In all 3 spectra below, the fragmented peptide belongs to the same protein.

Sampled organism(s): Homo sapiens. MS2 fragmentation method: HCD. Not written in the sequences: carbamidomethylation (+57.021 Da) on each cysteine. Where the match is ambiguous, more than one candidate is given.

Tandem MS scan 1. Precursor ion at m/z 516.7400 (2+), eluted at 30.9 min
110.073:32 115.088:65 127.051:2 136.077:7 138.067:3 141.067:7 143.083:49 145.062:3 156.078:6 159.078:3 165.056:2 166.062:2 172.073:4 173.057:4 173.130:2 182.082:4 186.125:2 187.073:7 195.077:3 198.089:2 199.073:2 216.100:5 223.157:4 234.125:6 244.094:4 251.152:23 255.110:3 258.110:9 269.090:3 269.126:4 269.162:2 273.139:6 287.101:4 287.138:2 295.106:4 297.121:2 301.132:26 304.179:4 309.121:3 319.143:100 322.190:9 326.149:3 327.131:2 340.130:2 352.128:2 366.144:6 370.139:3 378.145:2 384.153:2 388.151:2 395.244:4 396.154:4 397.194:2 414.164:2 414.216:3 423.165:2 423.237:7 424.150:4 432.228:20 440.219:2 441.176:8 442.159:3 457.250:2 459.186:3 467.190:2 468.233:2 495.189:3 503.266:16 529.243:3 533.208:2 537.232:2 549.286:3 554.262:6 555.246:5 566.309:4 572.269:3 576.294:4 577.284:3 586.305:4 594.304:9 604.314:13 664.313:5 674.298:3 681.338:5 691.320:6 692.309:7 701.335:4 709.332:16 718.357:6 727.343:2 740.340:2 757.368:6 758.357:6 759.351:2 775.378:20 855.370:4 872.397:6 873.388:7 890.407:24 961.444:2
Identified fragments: 182.082 = y1 | 319.143 = y2 | 432.228 = y3 | 503.266 = y4 | 604.314 = y5 | 718.357 = y6 | 775.378 = y7 | 890.407 = y8 | 961.444 = y9 | 143.083 = b2 | 258.110 = b3 | 301.132 = y2-H2O | 414.216 = y3-H2O | 586.305 = y5-H2O | 701.335 = y6-NH3 | 757.368 = y7-H2O | 758.357 = y7-NH3 | 872.397 = y8-H2O | 873.388 = y8-NH3 | 297.121 = b4-H2O | 115.088 = a2 | 145.062 = int DG-CO | 159.078 = int AD-CO | 172.073 = int GN | 173.057 = int DG | 187.073 = int AD | 198.089 = int NT-H2O | 216.100 = int NT | 223.157 = int LH-CO | 244.094 = int ADG | 251.152 = int LH | 269.126 = int NTA-H2O | 287.101 = int DGN | 287.138 = int NTA | 322.190 = int ALH | 388.151 = int DGNT | 423.237 = int TALH | 110.073 = immonium H | 136.077 = immonium Y
Rank 1: AADGNTALHY (confidence 0.90)

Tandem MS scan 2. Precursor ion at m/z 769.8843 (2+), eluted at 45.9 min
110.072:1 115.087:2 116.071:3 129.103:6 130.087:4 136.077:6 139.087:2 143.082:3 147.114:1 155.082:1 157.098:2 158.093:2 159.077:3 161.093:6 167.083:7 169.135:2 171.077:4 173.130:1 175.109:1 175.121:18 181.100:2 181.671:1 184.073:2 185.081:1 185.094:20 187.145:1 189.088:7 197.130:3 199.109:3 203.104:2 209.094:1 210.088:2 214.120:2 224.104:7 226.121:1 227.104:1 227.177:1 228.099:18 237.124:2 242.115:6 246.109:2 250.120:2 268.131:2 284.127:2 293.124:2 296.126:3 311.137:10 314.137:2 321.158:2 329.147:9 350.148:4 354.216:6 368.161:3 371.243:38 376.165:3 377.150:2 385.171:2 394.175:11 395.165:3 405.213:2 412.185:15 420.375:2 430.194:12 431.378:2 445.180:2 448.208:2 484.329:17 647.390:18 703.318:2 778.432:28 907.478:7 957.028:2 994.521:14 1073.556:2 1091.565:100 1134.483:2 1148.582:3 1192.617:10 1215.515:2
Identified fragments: 175.121 = y1 | 371.243 = y3 | 484.329 = y4 | 647.390 = y5 | 778.432 = y6 | 907.478 = y7 | 994.521 = y8 | 1091.565 = y9 | 1192.617 = y10 | 189.088 = b2 | 246.109 = b3 | 448.208 = b5 | 158.093 = y1-NH3 | 354.216 = y3-NH3 | 1073.556 = y9-H2O | 171.077 = b2-H2O | 228.099 = b3-H2O | 329.147 = b4-H2O | 430.194 = b5-H2O | 161.093 = a2 | 157.098 = int PS-CO | 159.077 = int GT | 167.083 = int PS-H2O | 169.135 = int PV-CO | 175.109 = int TT-CO | 181.100 = int TP-H2O | 185.094 = int PS | 197.130 = int PV | 199.109 = int TP | 203.104 = int TT | 296.126 = int PSE-H2O | 314.137 = int PSE | 445.180 = int PSEM | 136.077 = immonium Y
Rank 1: TSGTTPSEMYLPVR (confidence 0.99)

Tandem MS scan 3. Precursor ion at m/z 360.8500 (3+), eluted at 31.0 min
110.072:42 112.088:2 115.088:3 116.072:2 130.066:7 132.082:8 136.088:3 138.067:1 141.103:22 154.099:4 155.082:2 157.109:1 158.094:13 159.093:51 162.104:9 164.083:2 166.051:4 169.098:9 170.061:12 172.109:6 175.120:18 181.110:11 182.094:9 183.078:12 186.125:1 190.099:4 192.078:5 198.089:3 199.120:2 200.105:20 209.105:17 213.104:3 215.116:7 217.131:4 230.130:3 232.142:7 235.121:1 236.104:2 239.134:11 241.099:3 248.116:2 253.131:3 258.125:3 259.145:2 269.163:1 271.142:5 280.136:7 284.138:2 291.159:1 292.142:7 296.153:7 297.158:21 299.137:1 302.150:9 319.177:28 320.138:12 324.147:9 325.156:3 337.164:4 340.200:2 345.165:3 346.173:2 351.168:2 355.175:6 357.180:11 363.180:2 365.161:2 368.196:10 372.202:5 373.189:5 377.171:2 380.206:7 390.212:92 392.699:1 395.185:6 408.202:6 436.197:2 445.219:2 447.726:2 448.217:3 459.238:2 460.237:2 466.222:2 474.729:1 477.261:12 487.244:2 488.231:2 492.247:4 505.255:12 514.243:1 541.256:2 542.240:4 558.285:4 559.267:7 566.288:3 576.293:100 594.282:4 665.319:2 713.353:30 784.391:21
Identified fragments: 175.120 = y1 | 232.142 = y2 | 319.177 = y3 | 390.212 = y4 | 576.293 = y5 | 713.353 = y6 | 357.180 = y6 2+ | 784.391 = y7 | 392.699 = y7 2+ | 492.247 = y9 2+ | 169.098 = b2 | 297.158 = b3 | 368.196 = b4 | 505.255 = b5 | 253.131 = b5 2+ | 346.173 = b6 2+ | 157.109 = y1-H2O | 158.094 = y1-NH3 | 215.116 = y2-NH3 | 302.150 = y3-NH3 | 372.202 = y4-H2O | 373.189 = y4-NH3 | 558.285 = y5-H2O | 559.267 = y5-NH3 | 280.136 = y5-NH3 2+ | 447.726 = y8-H2O 2+ | 448.217 = y8-NH3 2+ | 351.168 = b4-NH3 | 487.244 = b5-H2O | 488.231 = b5-NH3 | 337.164 = b6-H2O 2+ | 141.103 = a2 | 269.163 = a3 | 340.200 = a4 | 477.261 = a5 | 355.175 = prec-NH3 3+ | 172.109 = int AQ-CO | 181.110 = int AH-CO | 200.105 = int AQ | 209.105 = int AH | 230.130 = int WA-CO | 258.125 = int WA | 271.142 = int AQA | 296.153 = int HW-CO | 324.147 = int HW | 395.185 = int AHW | 408.202 = int AQAH | 466.222 = int AHWA | 110.072 = immonium H | 112.088 = immonium R-NH3 | 159.093 = immonium W
Rank 1: PAQAHWASGR (confidence 0.99)

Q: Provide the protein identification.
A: Arf-GAP with SH3 domain, ANK repeat and PH domain-containing protein 3 (ASAP3, Q8TDY4).

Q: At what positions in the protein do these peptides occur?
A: AADGNTALHY (619-628), PAQAHWASGR (716-725), TSGTTPSEMYLPVR (834-847).

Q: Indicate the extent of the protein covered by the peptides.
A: The peptides cover 34 of the 903 residues, i.e. 4%.